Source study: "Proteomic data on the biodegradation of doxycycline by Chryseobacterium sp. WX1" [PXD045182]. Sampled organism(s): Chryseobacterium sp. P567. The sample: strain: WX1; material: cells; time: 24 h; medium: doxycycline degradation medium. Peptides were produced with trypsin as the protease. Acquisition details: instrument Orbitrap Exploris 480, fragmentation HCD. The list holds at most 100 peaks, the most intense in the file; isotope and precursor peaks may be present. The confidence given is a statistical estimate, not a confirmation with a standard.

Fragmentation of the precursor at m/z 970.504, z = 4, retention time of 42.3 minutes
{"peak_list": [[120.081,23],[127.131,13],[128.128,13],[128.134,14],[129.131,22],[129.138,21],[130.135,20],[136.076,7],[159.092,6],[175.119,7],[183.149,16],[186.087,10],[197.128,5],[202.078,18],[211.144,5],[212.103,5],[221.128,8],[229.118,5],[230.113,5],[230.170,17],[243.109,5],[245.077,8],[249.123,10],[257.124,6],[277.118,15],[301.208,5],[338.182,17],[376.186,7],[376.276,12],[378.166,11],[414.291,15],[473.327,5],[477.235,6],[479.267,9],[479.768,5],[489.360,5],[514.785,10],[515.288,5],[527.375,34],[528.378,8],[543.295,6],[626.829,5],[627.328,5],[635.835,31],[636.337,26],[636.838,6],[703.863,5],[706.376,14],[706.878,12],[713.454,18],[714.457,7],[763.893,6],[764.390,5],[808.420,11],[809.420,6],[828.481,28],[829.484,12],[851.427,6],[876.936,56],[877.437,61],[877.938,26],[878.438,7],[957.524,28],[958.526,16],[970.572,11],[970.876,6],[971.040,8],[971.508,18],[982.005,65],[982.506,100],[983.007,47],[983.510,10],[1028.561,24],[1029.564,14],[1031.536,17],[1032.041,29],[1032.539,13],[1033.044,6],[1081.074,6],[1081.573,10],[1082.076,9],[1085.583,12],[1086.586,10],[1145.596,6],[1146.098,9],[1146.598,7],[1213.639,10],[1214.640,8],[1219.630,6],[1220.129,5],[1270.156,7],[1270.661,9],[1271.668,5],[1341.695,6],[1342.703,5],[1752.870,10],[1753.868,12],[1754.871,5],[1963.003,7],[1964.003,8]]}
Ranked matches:
1. (+229.16)-AIIWDEAGQGATFEVVPIPEDMK(+229.16)DEVLEYR, 99%
Mods: a TMT 6/10/11-plex tag on the N-terminus and a TMT 6/10/11-plex tag on K23
Elemental formula: C170[13C]8H274N38[15N]2O54S
Intensity explained: 83%
Cleavages seen: 20 of 29
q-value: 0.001
Precursor neutral mass: 3877.987 Da
Residues whose order the peaks leave open: G10-A11, T12-F13, P17-I18, P19-E20, M22-D24, E25-E28
Labelled peaks:
175.12	y1
338.18	y2
808.42	y6
706.38	y9++
763.89	y10++
1752.87	y12
876.94	y12++
1963.00	y14
982.01	y14++
1031.54	y15++
1081.07	y16++
1145.60	y17++
301.21	b1
414.29	b2
527.38	b3
713.45	b4
828.48	b5
957.52	b6
1028.56	b7
1085.58	b8
1213.64	b9
1341.70	b11
183.15	int. PI-CO
186.09	int. GQ
197.13	int. VP
211.14	int. PI
212.10	int. GAT-H2O
221.13	int. TF-CO
229.12	int. EV
230.11	int. GAT
243.11	int. GQG
245.08	int. DE
249.12	int. TF
257.12	int. AGQ
277.12	int. FE
376.19	int. FEV
378.17	int. TFE
477.24	int. TFEV
120.08	F immonium
136.08	Y immonium
159.09	W immonium
230.17	tag ion
127.13	tag reporter
128.13	tag reporter
128.13	tag reporter
129.13	tag reporter
129.14	tag reporter
130.14	tag reporter
528.38	b3 M+1
706.88	y9++ M+1
714.46	b4 M+1
764.39	y10++ M+1
809.42	y6 M+1
829.48	b5 M+1
877.44	y12++ M+1
877.94	y12++ M+2
878.44	y12++ M+3
958.53	b6 M+1
982.51	y14++ M+1
983.01	y14++ M+2
983.51	y14++ M+3
1029.56	b7 M+1
1032.04	y15++ M+1
1032.54	y15++ M+2
1033.04	y15++ M+3
1081.57	y16++ M+1
1082.08	y16++ M+2
1086.59	b8 M+1
1146.10	y17++ M+1
1146.60	y17++ M+2
1214.64	b9 M+1
1342.70	b11 M+1
1753.87	y12 M+1
1754.87	y12 M+2
1964.00	y14 M+1